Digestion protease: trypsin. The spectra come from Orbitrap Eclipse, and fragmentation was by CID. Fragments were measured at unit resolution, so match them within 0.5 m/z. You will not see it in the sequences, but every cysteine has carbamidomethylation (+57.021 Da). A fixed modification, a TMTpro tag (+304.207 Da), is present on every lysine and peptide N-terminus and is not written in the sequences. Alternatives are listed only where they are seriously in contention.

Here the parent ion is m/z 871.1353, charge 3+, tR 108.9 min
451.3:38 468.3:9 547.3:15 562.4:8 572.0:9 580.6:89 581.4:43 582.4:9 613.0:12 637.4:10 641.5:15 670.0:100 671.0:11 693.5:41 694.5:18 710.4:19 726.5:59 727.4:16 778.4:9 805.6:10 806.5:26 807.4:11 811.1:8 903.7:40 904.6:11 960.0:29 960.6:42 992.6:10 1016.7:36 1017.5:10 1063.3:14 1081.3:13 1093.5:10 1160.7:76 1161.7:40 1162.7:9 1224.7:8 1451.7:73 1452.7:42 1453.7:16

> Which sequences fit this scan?
ICAEWEMGGLPAWLLEK, probability 0.99

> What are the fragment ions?
m/z 451.3: y1
m/z 693.5: y3
m/z 806.5: y4
m/z 992.6: y5
m/z 1160.7: y7
m/z 637.4: y8²⁺
m/z 778.4: b4
m/z 1093.5: b6
m/z 547.3: b6²⁺
m/z 1224.7: b7
m/z 613.0: b7²⁺
m/z 641.5: b8²⁺
m/z 670.0: b9²⁺
m/z 1451.7: b10
m/z 726.5: b10²⁺
m/z 903.7: b13²⁺
m/z 960.0: b14²⁺
m/z 1016.7: b15²⁺
m/z 1081.3: b16²⁺
m/z 562.4: y2-H2O
m/z 807.4: y4 M+1
m/z 1161.7: y7 M+1
m/z 1452.7: b10 M+1

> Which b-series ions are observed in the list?
b4, b6, b7, b8, b9, b10, b13, b14, b15 and b16.

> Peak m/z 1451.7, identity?
The peak at m/z 1451.7 is assigned to b10, which represents the first 10 residues (ICAEWEMGGL), charge 1+.